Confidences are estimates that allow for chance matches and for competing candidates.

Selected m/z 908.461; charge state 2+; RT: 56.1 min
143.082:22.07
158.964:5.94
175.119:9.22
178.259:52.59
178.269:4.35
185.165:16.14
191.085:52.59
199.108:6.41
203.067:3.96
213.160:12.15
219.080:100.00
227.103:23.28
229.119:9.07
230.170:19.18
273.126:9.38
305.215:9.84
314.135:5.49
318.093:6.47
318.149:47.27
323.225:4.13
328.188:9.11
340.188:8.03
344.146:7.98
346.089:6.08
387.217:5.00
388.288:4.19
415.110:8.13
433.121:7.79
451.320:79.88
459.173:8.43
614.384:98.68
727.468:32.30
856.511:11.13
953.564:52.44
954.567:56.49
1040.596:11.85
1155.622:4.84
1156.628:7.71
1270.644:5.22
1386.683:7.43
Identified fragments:
451.320 y1
614.384 y2
727.468 y3
856.511 y4
953.564 y5
1040.596 y6
1155.622 y7
1270.644 y8
219.080 b2
318.149 b3
191.085 a2
185.165 int VL-28
199.108 int PE-28
203.067 int DS
213.160 int VL
227.103 int PE
229.119 int LD
314.135 int SPE
318.093 int DDS
328.188 int VLD
340.188 int PEI
344.146 int LDD
346.089 int DDD
433.121 int DDDS
459.173 int LDDD
305.215 whole tag
954.567 y5 13C
Top hit: SMVLDDDSPEIYK(tmtpro) (99%)
Calculated monoisotopic mass: 1814.8933 Da
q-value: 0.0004
Order not fixed by the main ion series: S1-M2, L4-D5

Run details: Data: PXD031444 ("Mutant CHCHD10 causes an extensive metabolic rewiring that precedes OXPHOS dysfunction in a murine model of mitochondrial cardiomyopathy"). Sampled organism(s): Mus musculus. The peptides result from digestion with trypsin. Fragment spectra were generated by HCD and measured on Orbitrap Fusion Lumos.